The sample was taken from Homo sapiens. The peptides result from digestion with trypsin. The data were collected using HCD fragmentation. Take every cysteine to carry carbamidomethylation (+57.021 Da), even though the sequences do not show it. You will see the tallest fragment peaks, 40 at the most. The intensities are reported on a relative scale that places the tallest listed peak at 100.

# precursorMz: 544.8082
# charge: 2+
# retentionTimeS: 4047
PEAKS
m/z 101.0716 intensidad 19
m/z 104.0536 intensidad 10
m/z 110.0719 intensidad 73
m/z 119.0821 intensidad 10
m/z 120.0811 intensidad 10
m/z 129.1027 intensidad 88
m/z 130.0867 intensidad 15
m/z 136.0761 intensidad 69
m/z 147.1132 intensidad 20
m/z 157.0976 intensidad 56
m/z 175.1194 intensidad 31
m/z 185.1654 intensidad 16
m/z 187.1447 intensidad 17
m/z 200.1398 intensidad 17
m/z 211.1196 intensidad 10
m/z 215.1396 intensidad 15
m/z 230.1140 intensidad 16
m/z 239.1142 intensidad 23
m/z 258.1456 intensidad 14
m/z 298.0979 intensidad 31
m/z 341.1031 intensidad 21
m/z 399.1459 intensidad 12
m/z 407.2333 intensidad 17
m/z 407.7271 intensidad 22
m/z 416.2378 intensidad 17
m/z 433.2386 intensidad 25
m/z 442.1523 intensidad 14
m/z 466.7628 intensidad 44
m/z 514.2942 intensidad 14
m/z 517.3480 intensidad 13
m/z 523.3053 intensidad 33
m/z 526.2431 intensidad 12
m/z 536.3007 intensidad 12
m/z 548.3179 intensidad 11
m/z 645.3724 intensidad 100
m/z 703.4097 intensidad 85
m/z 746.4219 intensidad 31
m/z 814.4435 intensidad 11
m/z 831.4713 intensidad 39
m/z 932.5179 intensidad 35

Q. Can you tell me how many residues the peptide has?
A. Number of residues: 9.

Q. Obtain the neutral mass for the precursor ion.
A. Using (m/z − 1.00728) × 2, the mass is 1087.602 Da.

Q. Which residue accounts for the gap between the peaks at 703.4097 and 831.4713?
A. Gap 128.0616: glutamine (Q), residue mass 128.0586.

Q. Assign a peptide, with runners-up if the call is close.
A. [Carbamyl]-LTQGETLRK
Reliability: 99%
Other possibilities: none close

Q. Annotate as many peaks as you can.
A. y1 = 147.1132 | y4 = 517.3480 | y6 = 703.4097 | y7 = 831.4713 | y7++ = 416.2378 | y8 = 932.5179 | y8++ = 466.7628 | b1 = 157.0976 | b2 = 258.1456 | y1-NH3 = 130.0867 | y7-NH3 = 814.4435 | y7-H2O++ = 407.2333 | y7-NH3++ = 407.7271 | a1 = 129.1027 | internal TL-CO = 187.1447 | internal TL = 215.1396 | internal TQ = 230.1140 | imm. Q = 101.0716

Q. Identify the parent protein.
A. Delta(24)-sterol reductase (DHCR24, Q15392), residues 368 to 376.

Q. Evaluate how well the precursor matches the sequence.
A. Error in ppm: +3.0 (calculated m/z 544.8066).

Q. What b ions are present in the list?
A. b1 and b2.